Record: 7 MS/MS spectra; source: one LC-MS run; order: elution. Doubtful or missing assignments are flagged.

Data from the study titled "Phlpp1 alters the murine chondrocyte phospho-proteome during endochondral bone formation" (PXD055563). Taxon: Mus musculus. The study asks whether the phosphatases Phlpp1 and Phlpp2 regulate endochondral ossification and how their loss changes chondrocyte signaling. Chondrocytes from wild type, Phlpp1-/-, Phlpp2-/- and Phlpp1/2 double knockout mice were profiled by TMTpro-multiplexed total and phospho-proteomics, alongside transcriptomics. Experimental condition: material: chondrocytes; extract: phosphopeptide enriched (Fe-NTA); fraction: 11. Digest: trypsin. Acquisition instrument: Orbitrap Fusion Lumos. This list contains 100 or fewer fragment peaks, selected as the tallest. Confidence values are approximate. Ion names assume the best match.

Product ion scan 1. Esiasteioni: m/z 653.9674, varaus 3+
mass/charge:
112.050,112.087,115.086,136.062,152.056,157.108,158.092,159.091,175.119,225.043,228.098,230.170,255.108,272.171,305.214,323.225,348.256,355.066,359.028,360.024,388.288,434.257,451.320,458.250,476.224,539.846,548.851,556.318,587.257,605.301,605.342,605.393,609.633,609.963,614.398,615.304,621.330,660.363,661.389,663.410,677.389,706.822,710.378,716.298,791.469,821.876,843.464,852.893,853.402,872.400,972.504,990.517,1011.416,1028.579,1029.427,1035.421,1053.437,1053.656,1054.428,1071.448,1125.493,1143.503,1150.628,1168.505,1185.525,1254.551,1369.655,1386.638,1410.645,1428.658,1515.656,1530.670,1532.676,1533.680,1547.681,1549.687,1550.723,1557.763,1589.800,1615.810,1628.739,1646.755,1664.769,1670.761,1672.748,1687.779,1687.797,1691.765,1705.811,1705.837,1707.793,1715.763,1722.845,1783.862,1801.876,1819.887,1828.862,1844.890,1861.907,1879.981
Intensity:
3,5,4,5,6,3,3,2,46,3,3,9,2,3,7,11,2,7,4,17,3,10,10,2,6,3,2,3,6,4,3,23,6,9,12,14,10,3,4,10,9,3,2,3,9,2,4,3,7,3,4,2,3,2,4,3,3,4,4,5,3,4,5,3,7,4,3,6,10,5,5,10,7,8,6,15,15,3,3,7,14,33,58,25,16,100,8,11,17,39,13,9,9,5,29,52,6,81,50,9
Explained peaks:
175.119,y1+
476.224,y3+
434.257,b1+
677.389,b3+
1670.761,b10+
157.108,y1-H2O+
158.092,y1-NH3+
587.257,y4-H2O+
872.400,y6-H2O+
1185.525,y9-H3PO4+
1428.658,y11-H3PO4+
660.363,b3-NH3+
843.464,b5-H3PO4+
972.504,b6-H3PO4+
1687.797,b11-H3PO4+
112.087,immonium R-NH3
159.091,immonium W
305.214,cleaved tag
Top candidate: (tmtpro)-ESRPS(ph)EEREWDR
Match probability: 90%
Modifications: a TMTpro tag on the N-terminus and phosphorylation on S5
Monoisotopic mass: 1958.8808 Da
Mass error: -0.2 ppm
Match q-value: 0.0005
Source protein: Eukaryotic translation initiation factor 3 subunit A (Eif3a, P23116)

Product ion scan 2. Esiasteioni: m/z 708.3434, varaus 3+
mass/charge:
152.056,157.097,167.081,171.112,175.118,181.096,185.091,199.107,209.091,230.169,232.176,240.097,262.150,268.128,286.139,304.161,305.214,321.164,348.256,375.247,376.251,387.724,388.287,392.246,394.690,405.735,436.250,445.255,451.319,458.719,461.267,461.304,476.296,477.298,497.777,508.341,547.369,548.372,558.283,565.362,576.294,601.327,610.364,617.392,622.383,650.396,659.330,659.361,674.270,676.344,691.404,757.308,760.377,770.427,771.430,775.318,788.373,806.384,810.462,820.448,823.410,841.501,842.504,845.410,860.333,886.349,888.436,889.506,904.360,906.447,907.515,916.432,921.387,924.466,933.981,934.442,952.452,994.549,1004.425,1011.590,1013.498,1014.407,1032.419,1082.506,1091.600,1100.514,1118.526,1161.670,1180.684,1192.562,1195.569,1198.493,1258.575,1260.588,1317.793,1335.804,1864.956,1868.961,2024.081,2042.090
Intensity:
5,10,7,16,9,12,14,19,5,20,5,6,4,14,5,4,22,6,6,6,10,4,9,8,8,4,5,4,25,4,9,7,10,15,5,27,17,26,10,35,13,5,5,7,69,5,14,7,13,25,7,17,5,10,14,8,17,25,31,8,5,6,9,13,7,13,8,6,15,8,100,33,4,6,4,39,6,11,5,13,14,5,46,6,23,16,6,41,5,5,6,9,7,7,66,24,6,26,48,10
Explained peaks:
451.319,y1+
508.341,y2+
565.362,y3+
622.383,y4+
810.462,y6+
405.735,y6++
907.515,y7+
994.549,y8+
497.777,y8++
1091.600,y9+
392.246,b1+
674.270,b3+
775.318,b4+
904.360,b5+
1032.419,b6+
691.404,y5-H2O+
889.506,y7-H2O+
445.255,y7-H2O++
601.327,y10-H2O++
461.267,b2-H3PO4+
576.294,b3-H3PO4+
757.308,b4-H2O+
806.384,b5-H3PO4+
886.349,b5-H2O+
934.442,b6-H3PO4+
1014.407,b6-H2O+
1118.526,b8-H3PO4+
1198.493,b8-H2O+
1004.425,a6+
157.097,int PS-CO
167.081,int PS-H2O
171.112,int PT-CO
181.096,int PT-H2O
185.091,int PS
199.107,int PT
268.128,int SPT-H2O
286.139,int SPT
305.214,cleaved tag
Top candidate: (tmtpro)-SS(ph)DTEQPSPTSGGGK(tmtpro)
Match probability: 95%
Modifications: a TMTpro tag on the N-terminus, phosphorylation on S2 and a TMTpro tag on K15
Monoisotopic mass: 2122.0077 Da
Mass error: +0.3 ppm
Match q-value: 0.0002
Source protein: Eukaryotic translation initiation factor 4B (Eif4b, Q8BGD9)

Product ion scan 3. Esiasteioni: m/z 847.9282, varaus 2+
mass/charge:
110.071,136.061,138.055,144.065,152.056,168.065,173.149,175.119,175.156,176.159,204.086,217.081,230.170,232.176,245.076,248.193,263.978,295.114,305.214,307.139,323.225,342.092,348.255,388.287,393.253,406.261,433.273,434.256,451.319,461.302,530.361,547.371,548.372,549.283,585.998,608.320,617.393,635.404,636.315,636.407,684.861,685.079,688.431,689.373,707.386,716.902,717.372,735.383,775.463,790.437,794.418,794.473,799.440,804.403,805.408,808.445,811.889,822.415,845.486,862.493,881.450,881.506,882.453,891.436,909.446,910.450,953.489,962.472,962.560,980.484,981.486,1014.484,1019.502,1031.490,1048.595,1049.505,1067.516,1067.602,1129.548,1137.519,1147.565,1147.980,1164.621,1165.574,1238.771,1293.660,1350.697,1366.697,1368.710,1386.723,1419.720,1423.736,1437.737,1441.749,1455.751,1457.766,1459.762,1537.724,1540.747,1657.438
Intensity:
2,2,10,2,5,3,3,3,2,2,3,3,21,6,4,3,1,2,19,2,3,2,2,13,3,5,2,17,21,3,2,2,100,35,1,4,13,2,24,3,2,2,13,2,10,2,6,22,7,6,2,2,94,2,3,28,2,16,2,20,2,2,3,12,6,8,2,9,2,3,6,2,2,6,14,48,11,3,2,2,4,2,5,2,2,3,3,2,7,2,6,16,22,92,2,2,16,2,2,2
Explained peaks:
451.319,y1+
548.372,y2+
434.256,b1+
549.283,b2+
636.315,b3+
735.383,b4+
822.415,b5+
909.446,b6+
980.484,b7+
530.361,y2-H2O+
617.393,y3-H3PO4+
688.431,y4-H3PO4+
775.463,y5-H3PO4+
862.493,y6-H3PO4+
1048.595,y8-H3PO4+
1129.548,y8-NH3+
717.372,b4-H2O+
804.403,b5-H2O+
891.436,b6-H2O+
962.472,b7-H2O+
1049.505,b8-H3PO4+
406.261,a1+
608.320,a3+
707.386,a4+
794.418,a5+
881.450,a6+
305.214,cleaved tag
Top candidate: (tmtpro)-EDSVSSAS(ph)PK(tmtpro)
Match probability: 99%
Modifications: a TMTpro tag on the N-terminus, phosphorylation on S8 and a TMTpro tag on K10
Monoisotopic mass: 1693.8421 Da
Mass error: -0.1 ppm
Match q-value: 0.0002
Source protein: NEDD4-binding protein 2-like 2 (N4bp2, F8VQG7)

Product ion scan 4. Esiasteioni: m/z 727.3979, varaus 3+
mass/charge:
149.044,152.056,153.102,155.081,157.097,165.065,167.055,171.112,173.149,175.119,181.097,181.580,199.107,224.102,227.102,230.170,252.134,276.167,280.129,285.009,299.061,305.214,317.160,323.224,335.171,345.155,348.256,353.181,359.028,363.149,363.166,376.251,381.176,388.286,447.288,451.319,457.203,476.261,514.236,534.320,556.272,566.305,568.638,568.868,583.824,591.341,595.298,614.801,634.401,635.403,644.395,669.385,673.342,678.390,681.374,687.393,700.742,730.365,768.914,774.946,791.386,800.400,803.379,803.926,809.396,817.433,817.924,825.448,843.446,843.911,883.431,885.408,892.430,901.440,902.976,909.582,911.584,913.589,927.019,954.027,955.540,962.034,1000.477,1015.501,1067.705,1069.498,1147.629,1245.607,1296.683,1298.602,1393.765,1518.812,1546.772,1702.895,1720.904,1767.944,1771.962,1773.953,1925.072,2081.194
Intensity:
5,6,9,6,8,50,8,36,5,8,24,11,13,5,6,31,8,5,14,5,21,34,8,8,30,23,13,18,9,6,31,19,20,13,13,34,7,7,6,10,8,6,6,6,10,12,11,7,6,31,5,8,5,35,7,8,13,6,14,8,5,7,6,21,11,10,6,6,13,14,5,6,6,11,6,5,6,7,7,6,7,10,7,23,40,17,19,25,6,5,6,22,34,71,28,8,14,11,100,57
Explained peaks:
451.319,y1+
1067.705,y4+
902.976,y11++
376.251,b1+
447.288,b2+
534.320,b3+
591.341,b4+
817.433,b6+
568.868,y5-H3PO4++
774.946,y9-H3PO4++
1015.501,b8-H3PO4+
348.256,a1+
305.214,cleaved tag
Top candidate: (tmtpro)-AASGPEES(ph)PSK(tmtpro)K(tmtpro)
Match probability: 90%
Modifications: a TMTpro tag on the N-terminus, phosphorylation on S8, a TMTpro tag on K11 and a TMTpro tag on K12
Monoisotopic mass: 2179.1708 Da
Mass error: +0.5 ppm
Source protein: Proline-rich protein 14 (Prr14, Q7TPN9)

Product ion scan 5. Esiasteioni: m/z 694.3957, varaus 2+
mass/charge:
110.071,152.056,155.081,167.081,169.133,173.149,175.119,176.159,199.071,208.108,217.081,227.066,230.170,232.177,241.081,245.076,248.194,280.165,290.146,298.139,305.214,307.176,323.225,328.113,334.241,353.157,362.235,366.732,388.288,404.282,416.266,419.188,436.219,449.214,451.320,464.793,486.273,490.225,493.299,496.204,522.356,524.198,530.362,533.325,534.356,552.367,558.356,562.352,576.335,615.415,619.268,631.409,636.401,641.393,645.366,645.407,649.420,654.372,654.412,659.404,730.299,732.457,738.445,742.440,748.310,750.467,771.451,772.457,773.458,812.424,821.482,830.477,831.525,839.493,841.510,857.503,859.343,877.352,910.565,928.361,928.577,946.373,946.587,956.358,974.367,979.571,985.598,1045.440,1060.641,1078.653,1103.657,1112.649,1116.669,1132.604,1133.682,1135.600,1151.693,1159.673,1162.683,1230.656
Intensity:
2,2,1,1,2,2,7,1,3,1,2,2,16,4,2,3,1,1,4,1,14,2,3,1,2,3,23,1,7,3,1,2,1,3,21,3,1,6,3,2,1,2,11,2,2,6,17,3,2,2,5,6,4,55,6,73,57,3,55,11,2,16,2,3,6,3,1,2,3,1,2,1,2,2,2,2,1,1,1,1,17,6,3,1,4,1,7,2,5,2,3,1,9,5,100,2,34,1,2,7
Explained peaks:
451.320,y1+
552.367,y2+
649.420,y3+
362.235,b1+
558.356,b3+
534.356,y2-H2O+
631.409,y3-H2O+
732.457,y4-H3PO4+
812.424,y4-H2O+
366.732,y4-H3PO4++
831.525,y5-H3PO4+
416.266,y5-H3PO4++
928.577,y6-H3PO4+
464.793,y6-H3PO4++
641.393,b4-H3PO4+
738.445,b5-H3PO4+
839.493,b6-H3PO4+
334.241,a1+
530.362,a3+
645.407,precursor-H3PO4++
305.214,cleaved tag
Top candidate: (tmtpro)-GPVT(ph)PTK(tmtpro)
Match probability: 99%
Modifications: a TMTpro tag on the N-terminus, phosphorylation on T4 and a TMTpro tag on K7
Monoisotopic mass: 1386.7769 Da
Mass error: -0.0 ppm
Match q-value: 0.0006
Source protein: Transcription factor MafK (Mafk, Q61827)

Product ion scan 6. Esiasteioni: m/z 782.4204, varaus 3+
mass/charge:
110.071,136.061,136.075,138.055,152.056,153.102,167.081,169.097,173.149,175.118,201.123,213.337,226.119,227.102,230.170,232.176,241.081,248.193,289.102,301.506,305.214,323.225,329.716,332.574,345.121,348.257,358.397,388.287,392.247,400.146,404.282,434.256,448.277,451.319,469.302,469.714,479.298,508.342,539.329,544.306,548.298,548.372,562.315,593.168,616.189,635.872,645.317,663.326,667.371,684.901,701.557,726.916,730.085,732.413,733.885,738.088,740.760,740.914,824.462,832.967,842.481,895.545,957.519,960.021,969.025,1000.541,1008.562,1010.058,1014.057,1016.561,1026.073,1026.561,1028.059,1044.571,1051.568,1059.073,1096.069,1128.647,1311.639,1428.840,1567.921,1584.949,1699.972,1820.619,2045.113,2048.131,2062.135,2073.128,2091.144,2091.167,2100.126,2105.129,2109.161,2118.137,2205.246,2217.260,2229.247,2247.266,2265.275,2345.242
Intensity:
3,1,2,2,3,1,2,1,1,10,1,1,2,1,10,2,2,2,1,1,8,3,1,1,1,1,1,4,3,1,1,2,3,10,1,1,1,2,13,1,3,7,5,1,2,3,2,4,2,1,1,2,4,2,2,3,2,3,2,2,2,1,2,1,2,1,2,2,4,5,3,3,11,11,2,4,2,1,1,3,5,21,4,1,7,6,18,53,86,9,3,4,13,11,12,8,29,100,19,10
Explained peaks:
175.118,y1+
539.329,y5+
895.545,y8+
448.277,y8++
1584.949,y11+
1699.972,y12+
392.247,b1+
1567.921,y11-NH3+
548.298,b3-H3PO4+
663.326,b4-H3PO4+
2345.242,precursor+
305.214,cleaved tag
Top candidate: (tmtpro)-SS(ph)SDK(tmtpro)QEVTRPPGLR
Match probability: 45%
Other candidates: (tmtpro)-SSS(ph)DK(tmtpro)QEVTRPPGLR, 35%; (tmtpro)-S(ph)SSDK(tmtpro)QEVTRPPGLR, 10%
Positional isomers that this scan does not fully resolve.
Source protein: Protein FAM83G (Fam83g, Q5SWY7)

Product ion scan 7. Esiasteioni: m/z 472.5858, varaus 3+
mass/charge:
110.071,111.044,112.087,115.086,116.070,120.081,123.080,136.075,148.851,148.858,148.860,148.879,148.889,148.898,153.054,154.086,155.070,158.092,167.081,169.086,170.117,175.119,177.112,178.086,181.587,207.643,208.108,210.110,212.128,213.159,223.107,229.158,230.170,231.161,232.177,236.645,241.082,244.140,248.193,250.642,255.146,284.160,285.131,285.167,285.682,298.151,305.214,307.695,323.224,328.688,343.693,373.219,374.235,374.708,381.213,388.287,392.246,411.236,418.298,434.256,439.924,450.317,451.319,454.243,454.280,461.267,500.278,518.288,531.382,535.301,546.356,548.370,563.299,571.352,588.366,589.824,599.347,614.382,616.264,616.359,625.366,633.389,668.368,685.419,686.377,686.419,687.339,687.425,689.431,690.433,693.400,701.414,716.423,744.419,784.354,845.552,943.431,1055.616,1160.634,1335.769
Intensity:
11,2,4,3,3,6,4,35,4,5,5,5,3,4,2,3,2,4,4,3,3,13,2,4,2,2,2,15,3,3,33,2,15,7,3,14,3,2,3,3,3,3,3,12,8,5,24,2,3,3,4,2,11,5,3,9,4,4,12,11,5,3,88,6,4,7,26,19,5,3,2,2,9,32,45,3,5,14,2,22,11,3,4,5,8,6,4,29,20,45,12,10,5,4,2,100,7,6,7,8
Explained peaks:
451.319,y1+
614.382,y2+
307.695,y2++
701.414,y3+
392.246,b1+
616.264,b3+
461.267,b2-H3PO4+
518.288,b3-H3PO4+
784.354,b5-H2O+
439.924,precursor-H3PO4+++
136.075,immonium Y
305.214,cleaved tag
Top candidate: (tmtpro)-SS(ph)GVSYK(tmtpro)
Match probability: 95%
Modifications: a TMTpro tag on the N-terminus, phosphorylation on S2 and a TMTpro tag on K7
Monoisotopic mass: 1414.7354 Da
Mass error: +0.1 ppm
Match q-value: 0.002
Source protein: Cation-independent mannose-6-phosphate receptor (Igf2r, Q07113)